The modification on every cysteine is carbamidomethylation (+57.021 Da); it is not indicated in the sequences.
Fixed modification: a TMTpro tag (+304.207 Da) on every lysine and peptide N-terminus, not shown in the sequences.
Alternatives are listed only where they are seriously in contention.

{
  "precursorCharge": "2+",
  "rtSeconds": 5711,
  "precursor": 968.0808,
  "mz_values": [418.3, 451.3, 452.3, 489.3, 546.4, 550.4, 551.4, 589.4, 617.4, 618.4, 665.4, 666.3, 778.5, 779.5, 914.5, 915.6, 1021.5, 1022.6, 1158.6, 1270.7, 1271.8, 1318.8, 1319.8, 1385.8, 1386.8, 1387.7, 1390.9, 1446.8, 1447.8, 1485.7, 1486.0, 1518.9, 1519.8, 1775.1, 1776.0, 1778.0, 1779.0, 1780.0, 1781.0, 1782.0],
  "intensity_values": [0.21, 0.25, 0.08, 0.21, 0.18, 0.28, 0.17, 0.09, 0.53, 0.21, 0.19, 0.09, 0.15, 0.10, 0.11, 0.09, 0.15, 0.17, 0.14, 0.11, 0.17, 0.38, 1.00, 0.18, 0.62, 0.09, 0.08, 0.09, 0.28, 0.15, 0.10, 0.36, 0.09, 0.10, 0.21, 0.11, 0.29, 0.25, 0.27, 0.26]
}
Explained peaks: 418.3 = b1, 451.3 = y1, 452.3 = y1 13C, 489.3 = b2, 546.4 = b3, 550.4 = y2, 589.4 = a4, 617.4 = b4, 618.4 = b4 13C, 665.4 = y3, 666.3 = y3 13C, 778.5 = y4, 914.5 = b7, 1021.5 = y6, 1270.7 = b10, 1318.8 = y9, 1385.8 = b11, 1446.8 = y11
Assignment: LAGAPSLGWLDVK (99%)
Modified residues: only the fixed ones; Monoisotopic mass: 1934.1486 Da; Precursor mass error: -0.8 ppm; Stretches of unproven order: P5-L7, G8-W9

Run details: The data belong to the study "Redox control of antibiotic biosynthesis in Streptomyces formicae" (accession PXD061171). Sample from Streptomyces formicae. The protease here was trypsin. Which instrument and fragmentation? Orbitrap Eclipse and CID. Fragment masses are of low resolution, good to about 0.5 m/z.